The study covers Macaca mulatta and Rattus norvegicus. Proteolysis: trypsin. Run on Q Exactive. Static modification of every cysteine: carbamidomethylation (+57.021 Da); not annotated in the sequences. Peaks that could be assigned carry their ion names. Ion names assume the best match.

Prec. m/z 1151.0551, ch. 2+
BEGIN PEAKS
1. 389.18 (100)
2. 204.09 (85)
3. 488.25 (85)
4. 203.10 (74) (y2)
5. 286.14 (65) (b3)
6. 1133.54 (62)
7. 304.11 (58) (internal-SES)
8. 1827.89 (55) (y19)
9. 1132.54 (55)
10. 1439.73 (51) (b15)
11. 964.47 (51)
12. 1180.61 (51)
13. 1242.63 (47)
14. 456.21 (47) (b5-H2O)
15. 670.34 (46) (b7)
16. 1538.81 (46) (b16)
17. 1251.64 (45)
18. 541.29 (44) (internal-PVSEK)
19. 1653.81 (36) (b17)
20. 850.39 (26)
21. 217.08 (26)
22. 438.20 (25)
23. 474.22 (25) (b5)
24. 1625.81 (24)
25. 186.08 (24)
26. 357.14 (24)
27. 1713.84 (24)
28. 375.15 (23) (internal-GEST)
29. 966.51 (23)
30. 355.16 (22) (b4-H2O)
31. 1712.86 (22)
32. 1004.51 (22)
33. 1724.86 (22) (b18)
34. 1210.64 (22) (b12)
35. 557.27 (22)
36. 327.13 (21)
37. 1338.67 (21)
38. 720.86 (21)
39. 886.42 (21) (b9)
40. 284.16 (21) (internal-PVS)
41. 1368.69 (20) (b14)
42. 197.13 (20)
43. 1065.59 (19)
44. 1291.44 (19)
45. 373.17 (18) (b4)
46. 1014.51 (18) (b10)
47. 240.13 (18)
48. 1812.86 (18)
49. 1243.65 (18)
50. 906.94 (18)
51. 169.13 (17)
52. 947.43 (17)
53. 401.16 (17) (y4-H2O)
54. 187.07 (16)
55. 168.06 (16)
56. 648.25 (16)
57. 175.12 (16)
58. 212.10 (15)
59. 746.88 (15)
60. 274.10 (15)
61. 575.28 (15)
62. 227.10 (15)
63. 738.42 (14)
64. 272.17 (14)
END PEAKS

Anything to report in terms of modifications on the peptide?
Nope.

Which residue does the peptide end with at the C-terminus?
P, that is, proline.

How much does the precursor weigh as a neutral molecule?
That works out to 2300.096 Da: (m/z − 1.00728) × 2.

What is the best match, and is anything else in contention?
VGESTPVSEKPVSAAVDASASESP
ID confidence: confident

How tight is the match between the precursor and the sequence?
-2.7 ppm, based on a calculated m/z of 1151.0583.

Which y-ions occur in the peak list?
y2 and y19.

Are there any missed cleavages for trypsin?
Missed sites: 0.

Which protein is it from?
PDZ GRASP-type domain-containing protein (EGK_04526, G7N8A5, Macaca mulatta), residues 441 to 464 (shared; other genes: 1).